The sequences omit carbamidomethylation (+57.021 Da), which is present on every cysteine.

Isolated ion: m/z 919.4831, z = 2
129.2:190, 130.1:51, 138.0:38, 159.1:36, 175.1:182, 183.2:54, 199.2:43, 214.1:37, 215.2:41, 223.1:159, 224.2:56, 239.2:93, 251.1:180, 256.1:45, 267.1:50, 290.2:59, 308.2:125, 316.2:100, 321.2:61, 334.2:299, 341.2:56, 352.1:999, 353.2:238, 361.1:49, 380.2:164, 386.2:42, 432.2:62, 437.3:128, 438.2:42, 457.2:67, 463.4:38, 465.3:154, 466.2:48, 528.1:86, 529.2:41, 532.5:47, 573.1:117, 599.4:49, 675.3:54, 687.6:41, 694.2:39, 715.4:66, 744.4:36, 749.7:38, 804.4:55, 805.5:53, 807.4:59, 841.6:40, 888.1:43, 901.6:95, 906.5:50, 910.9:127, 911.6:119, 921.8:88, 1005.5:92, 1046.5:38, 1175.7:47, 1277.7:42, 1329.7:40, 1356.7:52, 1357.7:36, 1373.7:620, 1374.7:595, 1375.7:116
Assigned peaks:
175.1 y1
807.4 y6
906.5 y7
1005.5 y8
1175.7 y10
1373.7 y12
215.2 b2
352.1 b3
465.3 b4
1356.7 y12-NH3
334.2 b3-H2O
437.3 a4
353.2 b3 13C
466.2 b4 13C
1357.7 y12-NH3 13C
1374.7 y12 13C
Peptide candidates: {"ITHLPTGIVVTCQNER": 0.99}
Modifications: only the fixed ones
Monoisotopic mass: 1836.9516 Da
Mass error: +0.0 ppm
Bond coverage: 8 of 15
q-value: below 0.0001
Protein: Peptide chain release factor 1 (prfA, A0R214)
Species: Mycolicibacterium smegmatis

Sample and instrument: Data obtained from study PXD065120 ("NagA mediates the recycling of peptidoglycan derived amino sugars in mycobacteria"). The sample was taken from Mycolicibacterium smegmatis. The sample: material: whole cells; medium: Middlebrook 7H9; time: mid-exponential phase (OD600 0.8); genotype: wild type. The proteins underwent trypsin digestion. Instrument of acquisition: Orbitrap Fusion. Fragments were measured at unit resolution, so match them within 0.5 m/z.